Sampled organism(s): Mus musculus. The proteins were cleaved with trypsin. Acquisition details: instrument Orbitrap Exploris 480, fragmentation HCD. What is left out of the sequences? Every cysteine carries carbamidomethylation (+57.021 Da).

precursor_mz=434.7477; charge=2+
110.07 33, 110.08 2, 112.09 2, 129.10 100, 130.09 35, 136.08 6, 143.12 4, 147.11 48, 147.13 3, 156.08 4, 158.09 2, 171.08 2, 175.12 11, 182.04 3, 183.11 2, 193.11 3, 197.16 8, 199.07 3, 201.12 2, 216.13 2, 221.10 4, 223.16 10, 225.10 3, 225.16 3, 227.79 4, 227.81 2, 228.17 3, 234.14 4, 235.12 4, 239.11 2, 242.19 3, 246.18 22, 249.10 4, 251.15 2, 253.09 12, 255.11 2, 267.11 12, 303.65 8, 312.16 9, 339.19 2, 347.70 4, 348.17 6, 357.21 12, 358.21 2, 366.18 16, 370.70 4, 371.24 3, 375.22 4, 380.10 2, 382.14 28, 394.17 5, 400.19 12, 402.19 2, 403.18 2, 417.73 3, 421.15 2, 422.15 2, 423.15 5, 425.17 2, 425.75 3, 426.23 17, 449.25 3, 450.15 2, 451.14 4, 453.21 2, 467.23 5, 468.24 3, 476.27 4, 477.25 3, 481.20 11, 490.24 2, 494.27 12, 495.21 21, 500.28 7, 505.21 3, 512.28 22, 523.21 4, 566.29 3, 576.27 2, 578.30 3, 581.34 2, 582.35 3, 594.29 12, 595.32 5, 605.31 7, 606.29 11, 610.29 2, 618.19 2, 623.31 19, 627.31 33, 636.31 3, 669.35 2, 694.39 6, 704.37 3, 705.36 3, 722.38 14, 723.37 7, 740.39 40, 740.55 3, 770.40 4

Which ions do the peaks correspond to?
147.11 is y1 +K | 246.18 is y2 +V | 375.22 is y3 +E | 512.28 is y4 +H | 627.31 is y5 +D | 740.39 is y6 +L | 370.70 is y6 2+ | 242.19 is b2 +KL | 357.21 is b3 +D | 494.27 is b4 +H | 623.31 is b5 +E | 312.16 is b5 2+ | 722.38 is b6 +V | 129.10 is y1-H2O | 130.09 is y1-NH3 | 228.17 is y2-H2O | 610.29 is y5-NH3 | 723.37 is y6-NH3 | 225.16 is b2-NH3 | 476.27 is b4-H2O | 477.25 is b4-NH3 | 605.31 is b5-H2O | 606.29 is b5-NH3 | 303.65 is b5-NH3 2+ | 704.37 is b6-H2O | 705.36 is b6-NH3 | 694.39 is a6 | 425.75 is parent-H2O 2+ | 426.23 is parent-NH3 2+ | 225.10 is int. DH-CO | 239.11 is int. HE-CO | 249.10 is int. HE-H2O | 253.09 is int. DH | 267.11 is int. HE | 366.18 is int. LDH | 382.14 is int. DHE | 110.07 is H immonium

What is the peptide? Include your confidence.
KLDHEVK
Match confidence: 99%